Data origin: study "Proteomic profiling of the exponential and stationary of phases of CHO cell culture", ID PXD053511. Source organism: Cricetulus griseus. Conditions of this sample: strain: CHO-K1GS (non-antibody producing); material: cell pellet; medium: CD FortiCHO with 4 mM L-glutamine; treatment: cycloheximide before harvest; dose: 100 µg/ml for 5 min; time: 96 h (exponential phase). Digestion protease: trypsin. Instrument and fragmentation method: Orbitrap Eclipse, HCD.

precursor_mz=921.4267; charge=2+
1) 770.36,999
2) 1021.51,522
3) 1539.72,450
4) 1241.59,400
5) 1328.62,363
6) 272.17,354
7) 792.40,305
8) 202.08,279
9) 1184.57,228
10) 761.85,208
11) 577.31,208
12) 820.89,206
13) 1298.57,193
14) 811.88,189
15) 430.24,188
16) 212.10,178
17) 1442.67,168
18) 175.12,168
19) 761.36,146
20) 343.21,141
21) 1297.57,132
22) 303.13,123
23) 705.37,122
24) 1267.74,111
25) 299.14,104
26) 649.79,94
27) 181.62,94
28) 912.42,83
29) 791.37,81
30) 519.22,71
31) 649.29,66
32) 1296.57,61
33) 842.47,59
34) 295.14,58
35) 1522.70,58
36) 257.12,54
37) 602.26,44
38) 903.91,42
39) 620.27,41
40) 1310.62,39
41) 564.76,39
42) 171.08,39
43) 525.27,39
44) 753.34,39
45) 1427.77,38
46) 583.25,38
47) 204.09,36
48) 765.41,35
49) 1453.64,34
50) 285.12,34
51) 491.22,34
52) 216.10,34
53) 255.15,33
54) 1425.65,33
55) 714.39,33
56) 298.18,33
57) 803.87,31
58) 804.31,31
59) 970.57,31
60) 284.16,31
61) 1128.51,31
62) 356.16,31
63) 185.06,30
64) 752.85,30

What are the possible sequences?
SNTPNSGYTQSQFSAPR
Match probability: 99%
Other contenders: nothing close

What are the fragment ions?
770.36 → y_14²⁺
1021.51 → y_9
1539.72 → y_14
1241.59 → y_11
1328.62 → y_12
272.17 → y_2
792.40 → y_7
202.08 → b_2
1184.57 → y_10
761.85 → y_14-NH3²⁺
577.31 → y_5
820.89 → y_15²⁺
811.88 → y_15-H2O²⁺
430.24 → y_4
212.10 → internal-PN
1442.67 → y_13
175.12 → y_1
761.36 → y_14-H2O²⁺
343.21 → y_3
303.13 → b_3
705.37 → y_6
299.14 → internal-PNS
912.42 → parent-H2O²⁺
519.22 → internal-PNSGY
1522.70 → y_14-NH3
620.27 → internal-PNSGYT
1310.62 → y_12-H2O
583.25 → b_6-H2O
285.12 → b_3-H2O
491.22 → internal-QSQF
216.10 → internal-NT
255.15 → y_2-NH3
1425.65 → y_13-NH3
804.31 → b_8-NH3
356.16 → internal-PNSG
185.06 → b_2-NH3

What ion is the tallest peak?
Ion y_14²⁺ is the peak at m/z 770.36: the last 14 residues (PNSGYTQSQFSAPR), charge 2+.

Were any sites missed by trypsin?
Zero missed sites.